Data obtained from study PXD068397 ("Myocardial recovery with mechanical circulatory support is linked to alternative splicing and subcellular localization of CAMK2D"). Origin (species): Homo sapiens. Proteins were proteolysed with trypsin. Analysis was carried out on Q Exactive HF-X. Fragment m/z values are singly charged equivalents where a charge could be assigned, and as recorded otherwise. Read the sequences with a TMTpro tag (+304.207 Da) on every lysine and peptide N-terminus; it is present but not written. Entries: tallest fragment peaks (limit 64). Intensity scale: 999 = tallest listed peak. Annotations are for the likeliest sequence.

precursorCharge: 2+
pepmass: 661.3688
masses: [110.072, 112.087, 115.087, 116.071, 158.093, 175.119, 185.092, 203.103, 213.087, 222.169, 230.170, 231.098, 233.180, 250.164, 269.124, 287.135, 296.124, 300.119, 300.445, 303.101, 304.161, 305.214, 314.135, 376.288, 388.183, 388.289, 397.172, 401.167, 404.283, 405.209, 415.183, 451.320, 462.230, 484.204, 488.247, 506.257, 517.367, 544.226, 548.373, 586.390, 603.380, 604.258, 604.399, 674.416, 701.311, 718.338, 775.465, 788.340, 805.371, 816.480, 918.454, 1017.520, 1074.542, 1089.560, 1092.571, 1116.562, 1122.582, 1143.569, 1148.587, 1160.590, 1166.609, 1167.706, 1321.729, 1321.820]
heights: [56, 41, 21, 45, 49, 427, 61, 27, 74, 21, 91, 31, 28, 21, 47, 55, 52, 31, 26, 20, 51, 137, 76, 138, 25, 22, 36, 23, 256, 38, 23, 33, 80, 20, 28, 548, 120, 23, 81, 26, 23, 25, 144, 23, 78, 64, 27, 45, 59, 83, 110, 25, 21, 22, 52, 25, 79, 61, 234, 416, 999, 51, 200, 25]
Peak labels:
y1 +R	175.119
y2 +E	304.161
y3 +T	405.209
y4 +T	506.257
y6 +PD	718.338
y7 +S	805.371
y8 +I	918.454
b1 +V	404.283
b2 +I	517.367
b3 +S	604.399
b5 +PD	816.480
y1-NH3	158.093
y2-NH3	287.135
y3-NH3	388.183
y4-H2O	488.247
y5-NH3	604.258
y6-NH3	701.311
y7-NH3	788.340
b3-H2O	586.390
a1	376.288
precursor	1321.729
SP internal	185.092
TT internal	203.103
PD internal	213.087
TE internal	231.098
PDT-H2O internal	296.124
SPD internal	300.119
PDT internal	314.135
SPDT internal	401.167
PDTT internal	415.183
PDTTE internal	544.226
R-NH3 immonium	112.087
cleaved tag	305.214
Sequence: VISPDTTER
Certainty: 0.99
Modified residues: only the fixed ones | Calculated monoisotopic mass: 1320.7210 Da | Intensity explained: 54% | Cleavages seen: 7 of 8 | Protein: Collagen alpha-2(VI) chain (COL6A2, P12110) | Protein positions: 25-33 | Taxon: Homo sapiens | Measured neutral mass: 1320.723 Da | Peptide ends: one end was not made by the enzyme